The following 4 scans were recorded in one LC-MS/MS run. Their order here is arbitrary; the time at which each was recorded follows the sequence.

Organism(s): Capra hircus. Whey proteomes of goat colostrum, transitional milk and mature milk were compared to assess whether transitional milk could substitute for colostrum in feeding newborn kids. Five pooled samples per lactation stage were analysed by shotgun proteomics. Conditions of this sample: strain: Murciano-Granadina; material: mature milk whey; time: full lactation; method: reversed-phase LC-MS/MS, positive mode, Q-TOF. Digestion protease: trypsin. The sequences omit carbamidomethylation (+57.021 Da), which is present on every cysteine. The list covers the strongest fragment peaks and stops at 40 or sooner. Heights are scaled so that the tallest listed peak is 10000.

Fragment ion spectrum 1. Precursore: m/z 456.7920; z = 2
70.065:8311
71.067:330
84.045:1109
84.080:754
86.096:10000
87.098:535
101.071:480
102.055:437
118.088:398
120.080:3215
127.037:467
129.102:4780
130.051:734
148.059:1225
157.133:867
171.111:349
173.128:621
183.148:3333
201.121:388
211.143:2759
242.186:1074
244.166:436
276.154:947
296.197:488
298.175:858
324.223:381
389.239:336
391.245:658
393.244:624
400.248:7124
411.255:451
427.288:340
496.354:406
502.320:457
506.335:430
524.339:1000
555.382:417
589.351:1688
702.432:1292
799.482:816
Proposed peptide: LPLSILKE (prob. 0.99)
Identified fragments:
70.065:8311 "immonium P"
71.067:330 "immonium P iso1"
84.045:1109 "immonium E-18"
84.080:754 "immonium K-17"
86.096:10000 "immonium L/I"
87.098:535 "immonium L/I iso1"
101.071:480 "n/a"
102.055:437 "immonium E"
118.088:398 "n/a"
120.080:3215 "n/a"
127.037:467 "n/a"
129.102:4780 "n/a"
130.051:734 "y1-18"
148.059:1225 "y1"
157.133:867 "n/a"
171.111:349 "n/a"
173.128:621 "int LS-28"
183.148:3333 "a2"
201.121:388 "int LS"
211.143:2759 "b2"
242.186:1074 "int LK"
244.166:436 "n/a"
276.154:947 "y2"
296.197:488 "n/a"
298.175:858 "int PLS"
324.223:381 "b3"
389.239:336 "y3"
391.245:658 "y7-18^2+"
393.244:624 "b4-18"
400.248:7124 "y7^2+"
411.255:451 "b4"
427.288:340 "int LSIL"
496.354:406 "n/a"
502.320:457 "y4"
506.335:430 "b5-18"
524.339:1000 "b5"
555.382:417 "n/a"
589.351:1688 "y5"
702.432:1292 "y6"
799.482:816 "y7"
tR = 18.1 min

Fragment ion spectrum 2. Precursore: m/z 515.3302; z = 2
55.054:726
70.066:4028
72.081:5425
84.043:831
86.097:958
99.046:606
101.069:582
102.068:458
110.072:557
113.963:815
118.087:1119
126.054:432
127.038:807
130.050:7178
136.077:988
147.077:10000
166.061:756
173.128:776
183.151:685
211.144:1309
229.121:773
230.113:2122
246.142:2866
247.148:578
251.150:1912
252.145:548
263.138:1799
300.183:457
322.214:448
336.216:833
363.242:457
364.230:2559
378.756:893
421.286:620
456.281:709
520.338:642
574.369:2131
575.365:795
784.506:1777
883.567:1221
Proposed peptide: LHLPLPLVQ (prob. 0.99)
Identified fragments:
55.054:726 "n/a"
70.066:4028 "immonium P"
72.081:5425 "immonium V"
84.043:831 "n/a"
86.097:958 "immonium L/I"
99.046:606 "n/a"
101.069:582 "n/a"
102.068:458 "n/a"
110.072:557 "immonium H"
113.963:815 "n/a"
118.087:1119 "n/a"
126.054:432 "n/a"
127.038:807 "n/a"
130.050:7178 "y1-17"
136.077:988 "n/a"
147.077:10000 "y1"
166.061:756 "n/a"
173.128:776 "n/a"
183.151:685 "n/a"
211.144:1309 "int LP"
229.121:773 "y2-17"
230.113:2122 "n/a"
246.142:2866 "y2"
247.148:578 "n/a"
251.150:1912 "b2"
252.145:548 "n/a"
263.138:1799 "n/a"
300.183:457 "n/a"
322.214:448 "n/a"
336.216:833 "b6^2+"
363.242:457 "n/a"
364.230:2559 "b3"
378.756:893 "n/a"
421.286:620 "n/a"
456.281:709 "y4"
520.338:642 "n/a"
574.369:2131 "b5"
575.365:795 "n/a"
784.506:1777 "b7"
883.567:1221 "b8"
tR = 23.0 min

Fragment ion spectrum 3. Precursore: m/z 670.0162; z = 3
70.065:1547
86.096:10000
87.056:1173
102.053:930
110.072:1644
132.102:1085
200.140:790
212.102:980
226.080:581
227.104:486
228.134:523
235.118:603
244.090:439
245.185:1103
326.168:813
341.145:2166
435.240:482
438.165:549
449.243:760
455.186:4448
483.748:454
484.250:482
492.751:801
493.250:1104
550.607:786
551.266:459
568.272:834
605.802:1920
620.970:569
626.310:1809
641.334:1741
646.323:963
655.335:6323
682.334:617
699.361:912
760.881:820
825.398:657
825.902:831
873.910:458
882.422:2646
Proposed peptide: HPINHQGLSPEVPNENLL (prob. 0.99)
Identified fragments:
70.065:1547 "immonium P"
86.096:10000 "immonium L/I"
87.056:1173 "immonium N"
102.053:930 "n/a"
110.072:1644 "immonium H"
132.102:1085 "y1"
200.140:790 "int IN-28"
212.102:980 "int PN"
226.080:581 "int NE-18"
227.104:486 "int PE"
228.134:523 "int IN"
235.118:603 "b2"
244.090:439 "int NE"
245.185:1103 "y2"
326.168:813 "int PEV"
341.145:2166 "int PNE"
435.240:482 "n/a"
438.165:549 "n/a"
449.243:760 "b8^2+"
455.186:4448 "int PNEN"
483.748:454 "b9-18^2+"
484.250:482 "b9-18^2+ iso1"
492.751:801 "b9^2+"
493.250:1104 "int INHQ"
550.607:786 "n/a"
551.266:459 "n/a"
568.272:834 "int PNENL"
605.802:1920 "b11^2+"
620.970:569 "n/a"
626.310:1809 "n/a"
641.334:1741 "n/a"
646.323:963 "b12-18^2+"
655.335:6323 "b12^2+"
682.334:617 "y6-17"
699.361:912 "y6"
760.881:820 "b14^2+"
825.398:657 "b15^2+"
825.902:831 "b15^2+ iso1"
873.910:458 "b16-17^2+"
882.422:2646 "b16^2+"
tR = 16.9 min

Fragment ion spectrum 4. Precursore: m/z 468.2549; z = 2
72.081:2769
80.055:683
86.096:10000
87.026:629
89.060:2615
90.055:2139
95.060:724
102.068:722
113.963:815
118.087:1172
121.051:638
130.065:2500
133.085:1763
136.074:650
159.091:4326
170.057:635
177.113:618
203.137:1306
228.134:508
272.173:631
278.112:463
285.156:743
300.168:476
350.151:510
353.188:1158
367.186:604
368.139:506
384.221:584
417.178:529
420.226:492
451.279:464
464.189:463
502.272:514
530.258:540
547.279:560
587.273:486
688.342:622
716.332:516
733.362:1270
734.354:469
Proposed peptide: VGINYWLA (prob. 0.95)
Identified fragments:
72.081:2769 "immonium V"
80.055:683 "n/a"
86.096:10000 "immonium L/I"
87.026:629 "n/a"
89.060:2615 "n/a"
90.055:2139 "y1"
95.060:724 "n/a"
102.068:722 "n/a"
113.963:815 "n/a"
118.087:1172 "n/a"
121.051:638 "n/a"
130.065:2500 "n/a"
133.085:1763 "n/a"
136.074:650 "immonium Y"
159.091:4326 "immonium W"
170.057:635 "n/a"
177.113:618 "n/a"
203.137:1306 "y2"
228.134:508 "int IN"
272.173:631 "int WL-28"
278.112:463 "int NY"
285.156:743 "n/a"
300.168:476 "int WL"
350.151:510 "n/a"
353.188:1158 "n/a"
367.186:604 "n/a"
368.139:506 "n/a"
384.221:584 "b4"
417.178:529 "n/a"
420.226:492 "n/a"
451.279:464 "n/a"
464.189:463 "int NYW"
502.272:514 "n/a"
530.258:540 "b5-17"
547.279:560 "b5"
587.273:486 "n/a"
688.342:622 "n/a"
716.332:516 "b6-17"
733.362:1270 "b6"
734.354:469 "n/a"
tR = 22.2 min